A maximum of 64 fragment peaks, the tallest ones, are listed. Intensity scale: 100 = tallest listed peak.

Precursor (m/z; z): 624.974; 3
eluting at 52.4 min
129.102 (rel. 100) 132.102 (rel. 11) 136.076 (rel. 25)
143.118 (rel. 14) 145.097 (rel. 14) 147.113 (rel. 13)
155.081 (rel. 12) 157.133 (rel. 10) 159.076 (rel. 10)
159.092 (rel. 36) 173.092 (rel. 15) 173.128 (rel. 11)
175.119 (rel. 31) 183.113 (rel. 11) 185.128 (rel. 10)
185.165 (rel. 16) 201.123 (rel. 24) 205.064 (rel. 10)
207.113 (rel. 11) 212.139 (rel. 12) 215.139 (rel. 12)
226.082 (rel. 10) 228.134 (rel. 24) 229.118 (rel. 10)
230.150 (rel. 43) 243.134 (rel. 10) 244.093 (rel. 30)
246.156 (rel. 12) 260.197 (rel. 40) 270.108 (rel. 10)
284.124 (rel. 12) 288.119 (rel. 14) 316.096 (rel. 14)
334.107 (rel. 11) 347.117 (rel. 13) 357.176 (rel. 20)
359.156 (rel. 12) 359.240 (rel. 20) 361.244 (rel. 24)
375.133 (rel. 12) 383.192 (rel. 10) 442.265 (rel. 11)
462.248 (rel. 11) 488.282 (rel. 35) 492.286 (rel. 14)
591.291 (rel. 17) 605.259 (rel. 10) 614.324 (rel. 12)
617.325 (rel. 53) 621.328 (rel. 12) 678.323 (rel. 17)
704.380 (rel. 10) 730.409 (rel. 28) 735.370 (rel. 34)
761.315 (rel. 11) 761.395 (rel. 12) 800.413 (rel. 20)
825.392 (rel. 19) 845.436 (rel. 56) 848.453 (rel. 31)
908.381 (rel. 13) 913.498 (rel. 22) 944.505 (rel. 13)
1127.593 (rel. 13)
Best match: ATEGM[Oxidation]VSSFVLNEMTKL - 99%
Formula: C80H133N19O28S2
Calculated monoisotopic mass: 1871.9009 Da
Bond coverage: 10 of 16
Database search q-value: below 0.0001
Organism: Aliivibrio salmonicida
Observed mass: 1871.900 Da
Order not shown by the fragments: A1-T2, E3-G4, M5-V6, S7-V10
Fragment matches: 132.10 y1; 145.10 a2; 155.08 b2-H2O; 173.09 b2; 260.20 y2; 270.11 int. TEG-H2O; 284.12 b3-H2O; 288.12 int. TEG; 316.10 int. EGM[Oxidation]-H2O; 334.11 int. EGM[Oxidation]; 357.18 int. LNE; 359.16 b4; 361.24 y3; 375.13 int. NEM; 492.29 y4; 605.26 b6; 621.33 y5; 735.37 y6; 761.32 b8-H2O; 848.45 y7; 908.38 b9-H2O

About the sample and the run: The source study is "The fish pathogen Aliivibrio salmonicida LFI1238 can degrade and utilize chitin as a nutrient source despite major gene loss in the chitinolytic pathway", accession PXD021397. Origin (species): Aliivibrio salmonicida LFI1238. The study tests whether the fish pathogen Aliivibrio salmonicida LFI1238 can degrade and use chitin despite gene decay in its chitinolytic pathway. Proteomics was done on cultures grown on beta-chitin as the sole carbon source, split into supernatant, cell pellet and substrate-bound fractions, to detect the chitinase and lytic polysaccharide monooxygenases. Sample conditions: strain: LFI1238; medium: minimal medium with 1% beta-chitin as sole carbon source; time: mid-exponential phase. Protease for the digest: trypsin. These are HCD spectra acquired on Q Exactive.